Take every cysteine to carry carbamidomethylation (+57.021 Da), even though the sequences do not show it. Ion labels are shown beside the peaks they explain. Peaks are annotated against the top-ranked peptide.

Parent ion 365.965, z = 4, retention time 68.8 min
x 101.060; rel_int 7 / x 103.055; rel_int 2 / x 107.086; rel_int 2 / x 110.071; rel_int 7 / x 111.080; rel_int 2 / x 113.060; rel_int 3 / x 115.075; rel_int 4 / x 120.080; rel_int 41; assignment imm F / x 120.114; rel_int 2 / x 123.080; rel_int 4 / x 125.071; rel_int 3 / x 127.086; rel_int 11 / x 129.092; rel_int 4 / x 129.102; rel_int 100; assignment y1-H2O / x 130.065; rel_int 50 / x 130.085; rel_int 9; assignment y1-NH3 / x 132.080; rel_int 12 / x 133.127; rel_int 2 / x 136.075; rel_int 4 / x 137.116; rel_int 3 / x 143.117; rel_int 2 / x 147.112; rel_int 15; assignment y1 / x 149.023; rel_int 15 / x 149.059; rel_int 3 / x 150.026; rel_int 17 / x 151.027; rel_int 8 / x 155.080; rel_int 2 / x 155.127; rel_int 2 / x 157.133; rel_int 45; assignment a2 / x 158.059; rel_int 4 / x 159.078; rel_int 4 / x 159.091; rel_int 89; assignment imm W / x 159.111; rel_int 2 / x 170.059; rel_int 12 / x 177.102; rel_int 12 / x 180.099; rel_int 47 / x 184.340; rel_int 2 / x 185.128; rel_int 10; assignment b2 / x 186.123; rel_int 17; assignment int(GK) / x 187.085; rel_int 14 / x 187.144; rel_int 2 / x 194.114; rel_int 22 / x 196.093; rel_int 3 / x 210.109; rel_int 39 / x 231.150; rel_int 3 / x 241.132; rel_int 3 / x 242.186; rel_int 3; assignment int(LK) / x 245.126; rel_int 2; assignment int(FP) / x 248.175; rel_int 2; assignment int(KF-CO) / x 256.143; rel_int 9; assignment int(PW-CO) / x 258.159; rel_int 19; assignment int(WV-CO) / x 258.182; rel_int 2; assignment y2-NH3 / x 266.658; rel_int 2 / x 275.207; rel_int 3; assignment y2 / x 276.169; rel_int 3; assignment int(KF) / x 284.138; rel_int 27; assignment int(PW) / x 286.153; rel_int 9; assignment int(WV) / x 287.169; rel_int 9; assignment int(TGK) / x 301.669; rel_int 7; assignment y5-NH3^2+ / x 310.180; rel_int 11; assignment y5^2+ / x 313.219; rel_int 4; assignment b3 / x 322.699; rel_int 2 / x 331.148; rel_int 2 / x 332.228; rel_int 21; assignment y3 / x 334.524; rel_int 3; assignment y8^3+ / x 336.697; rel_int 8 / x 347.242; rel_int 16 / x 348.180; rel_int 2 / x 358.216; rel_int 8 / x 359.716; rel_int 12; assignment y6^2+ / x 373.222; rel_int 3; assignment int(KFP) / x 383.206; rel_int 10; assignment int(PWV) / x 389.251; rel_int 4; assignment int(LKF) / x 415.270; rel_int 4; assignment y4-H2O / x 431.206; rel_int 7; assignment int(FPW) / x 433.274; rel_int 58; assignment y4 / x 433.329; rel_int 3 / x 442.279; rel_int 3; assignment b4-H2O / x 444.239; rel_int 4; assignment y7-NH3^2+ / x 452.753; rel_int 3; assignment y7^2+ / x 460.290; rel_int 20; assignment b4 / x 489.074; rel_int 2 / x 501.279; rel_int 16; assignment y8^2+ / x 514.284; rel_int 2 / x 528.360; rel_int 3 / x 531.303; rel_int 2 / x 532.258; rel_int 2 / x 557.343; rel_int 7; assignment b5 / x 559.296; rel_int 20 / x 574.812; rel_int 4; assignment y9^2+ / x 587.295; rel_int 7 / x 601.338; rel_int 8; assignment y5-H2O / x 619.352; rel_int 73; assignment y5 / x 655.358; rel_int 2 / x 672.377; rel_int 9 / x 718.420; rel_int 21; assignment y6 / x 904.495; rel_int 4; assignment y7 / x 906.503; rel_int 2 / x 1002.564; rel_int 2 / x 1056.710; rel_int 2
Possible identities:
1. ALKFPWVWTGKK [99%]
Monoisotopic mass: 1459.8340 Da; Protein's organism: Homo sapiens; Neutral mass: 1459.831 Da; Order not shown by the fragments: A1-L2

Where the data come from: Species sampled: Homo sapiens. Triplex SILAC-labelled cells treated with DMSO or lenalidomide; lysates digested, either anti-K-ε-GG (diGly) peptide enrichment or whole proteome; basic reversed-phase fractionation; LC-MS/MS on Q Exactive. Experimental condition: extract: whole proteome; method: triplex SILAC (light/medium/heavy), basic reversed-phase fractionation, Q Exactive; silac mix: light lenalidomide 1 uM, medium lenalidomide 10 uM, heavy DMSO; fraction: 24. Cleaved with trypsin. Peptides were fragmented with HCD.